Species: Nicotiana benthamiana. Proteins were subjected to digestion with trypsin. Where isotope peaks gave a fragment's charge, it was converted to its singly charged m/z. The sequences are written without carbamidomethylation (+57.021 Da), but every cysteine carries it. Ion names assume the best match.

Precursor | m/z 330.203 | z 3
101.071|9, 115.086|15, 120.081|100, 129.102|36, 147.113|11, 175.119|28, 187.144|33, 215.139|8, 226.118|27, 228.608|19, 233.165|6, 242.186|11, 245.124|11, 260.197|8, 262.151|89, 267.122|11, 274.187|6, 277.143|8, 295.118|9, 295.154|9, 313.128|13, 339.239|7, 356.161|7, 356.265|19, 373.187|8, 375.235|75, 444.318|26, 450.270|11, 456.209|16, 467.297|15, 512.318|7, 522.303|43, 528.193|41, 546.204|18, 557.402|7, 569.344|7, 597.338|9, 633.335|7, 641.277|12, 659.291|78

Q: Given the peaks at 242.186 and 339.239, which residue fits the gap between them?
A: The residue mass of proline (P) is 97.053, which matches the gap of 97.053.

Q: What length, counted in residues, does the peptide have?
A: Residues: 8.

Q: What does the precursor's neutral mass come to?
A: Computed: 987.587 Da. Method: (m/z − 1.00728) × 3.

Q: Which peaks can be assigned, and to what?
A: 175.119 -> y1; 262.151 -> y2; 375.235 -> y3; 522.303 -> y4; 242.186 -> b2; 339.239 -> b3; 467.297 -> b4; 245.124 -> y2-NH3; 633.335 -> y5-NH3; 450.270 -> b4-NH3; 597.338 -> b5-NH3; 226.118 -> internal PQ; 373.187 -> internal PQF; 101.071 -> immonium Q; 120.081 -> immonium F

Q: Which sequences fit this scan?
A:
- KLPQFISR, firm

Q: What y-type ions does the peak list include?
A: y1, y2, y3 and y4.

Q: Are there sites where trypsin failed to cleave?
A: 1 altogether: after K1.

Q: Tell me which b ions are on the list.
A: b2, b3 and b4.

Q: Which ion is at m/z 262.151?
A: You are looking at y2 at m/z 262.151, which corresponds to the last 2 residues (SR), charge 1+.